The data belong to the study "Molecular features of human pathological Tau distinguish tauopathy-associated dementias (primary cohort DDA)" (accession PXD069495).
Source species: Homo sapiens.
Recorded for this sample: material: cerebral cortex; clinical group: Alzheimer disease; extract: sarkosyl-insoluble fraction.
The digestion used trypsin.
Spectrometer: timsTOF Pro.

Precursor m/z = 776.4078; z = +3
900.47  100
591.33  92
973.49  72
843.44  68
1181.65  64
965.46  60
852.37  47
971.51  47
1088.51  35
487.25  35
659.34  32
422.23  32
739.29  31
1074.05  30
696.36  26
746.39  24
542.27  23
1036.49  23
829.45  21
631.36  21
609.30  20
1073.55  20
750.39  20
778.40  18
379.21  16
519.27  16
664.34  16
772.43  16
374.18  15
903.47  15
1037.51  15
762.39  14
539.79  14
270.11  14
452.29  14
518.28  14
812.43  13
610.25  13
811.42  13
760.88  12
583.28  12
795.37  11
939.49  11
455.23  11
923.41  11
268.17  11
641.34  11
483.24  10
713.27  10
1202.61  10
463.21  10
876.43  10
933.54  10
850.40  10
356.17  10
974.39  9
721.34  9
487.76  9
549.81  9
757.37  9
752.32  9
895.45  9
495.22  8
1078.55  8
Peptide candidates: {"ELMVSVLGPLSIDPNMLNTQR": "99%"}
Modified residues: none | Formula: C100H171N27O32S2 | Intensity explained: 28% | Backbone bonds with an ion: 10 of 20 | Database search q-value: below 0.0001 | Organism: Homo sapiens | Neutral mass: 2326.202 Da
Assignments: int. LGP = 268.17 | b3-H2O = 356.17 | b3 = 374.18 | b4-H2O = 455.23 | y8++ = 487.25 | y4 = 518.28 | b5-H2O = 542.27 | y5 = 631.36 | b6-H2O = 641.34 | b6 = 659.34 | y6 = 762.39 | b7 = 772.43 | y14++ = 778.40 | b8-H2O = 811.42 | b8-H2O isotope = 812.43 | b8 = 829.45 | y7 = 876.43 | y8 = 973.49 | y9 = 1088.51